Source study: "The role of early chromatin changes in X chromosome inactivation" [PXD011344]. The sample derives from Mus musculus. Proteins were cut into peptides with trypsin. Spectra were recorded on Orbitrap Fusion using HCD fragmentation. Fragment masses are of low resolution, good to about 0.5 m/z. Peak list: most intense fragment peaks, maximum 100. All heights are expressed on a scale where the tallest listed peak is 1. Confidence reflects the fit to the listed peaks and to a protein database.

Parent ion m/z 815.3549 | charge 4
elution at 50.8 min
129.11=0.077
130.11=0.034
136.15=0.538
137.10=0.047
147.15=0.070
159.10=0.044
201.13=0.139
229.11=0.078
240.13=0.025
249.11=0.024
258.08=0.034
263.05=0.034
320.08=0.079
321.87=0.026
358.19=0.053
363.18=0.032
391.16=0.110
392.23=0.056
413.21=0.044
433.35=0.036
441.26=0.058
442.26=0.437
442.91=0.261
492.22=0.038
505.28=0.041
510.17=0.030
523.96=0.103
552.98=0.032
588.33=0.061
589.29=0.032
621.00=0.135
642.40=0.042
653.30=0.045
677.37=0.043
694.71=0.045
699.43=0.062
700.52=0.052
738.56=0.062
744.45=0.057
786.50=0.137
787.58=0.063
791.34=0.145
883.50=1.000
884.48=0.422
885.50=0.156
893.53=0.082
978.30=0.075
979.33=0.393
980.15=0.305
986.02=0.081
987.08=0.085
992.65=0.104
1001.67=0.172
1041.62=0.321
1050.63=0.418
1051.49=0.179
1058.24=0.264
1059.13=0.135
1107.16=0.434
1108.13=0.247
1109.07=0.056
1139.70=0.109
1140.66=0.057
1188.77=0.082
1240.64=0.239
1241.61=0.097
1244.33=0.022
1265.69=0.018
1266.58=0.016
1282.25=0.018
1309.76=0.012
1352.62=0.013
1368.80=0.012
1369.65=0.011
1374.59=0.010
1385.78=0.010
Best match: TSDHFSSMGSIDSLDHS(ph)SQLYPSGHLSSAK (low); TSDHFSSMGS(ph)IDSLDHSSQLYPSGHLSSAK (very low); TSDHFSSMGSIDSLDHSS(ph)QLYPSGHLSSAK (very low); TSDHFSSMGSIDS(ph)LDHSSQLYPSGHLSSAK (very low)
The site of the modification is ambiguous.
Neutral mass: 3257.390 Da
Ion assignments (best match): 147.15 [y1], 505.28 [y5], 642.40 [y6], 321.87 [y6^2+], 699.43 [y7], 786.50 [y8], 883.50 [y9], 442.26 [y9^2+], 523.96 [y10^2+], 441.26 [b4], 588.33 [b5], 893.53 [b8], 1352.62 [b13], 1050.63 [b19^2+], 1107.16 [b20^2+], 1188.77 [b21^2+], 129.11 [y1-18], 201.13 [y2-17], 1001.67 [b19-98^2+], 1041.62 [b19-18^2+], 1058.24 [b20-98^2+], 1139.70 [b21-98^2+], 413.21 [a4], 136.15 [Y immonium], 787.58 [y8 isotope], 884.48 [y9 isotope]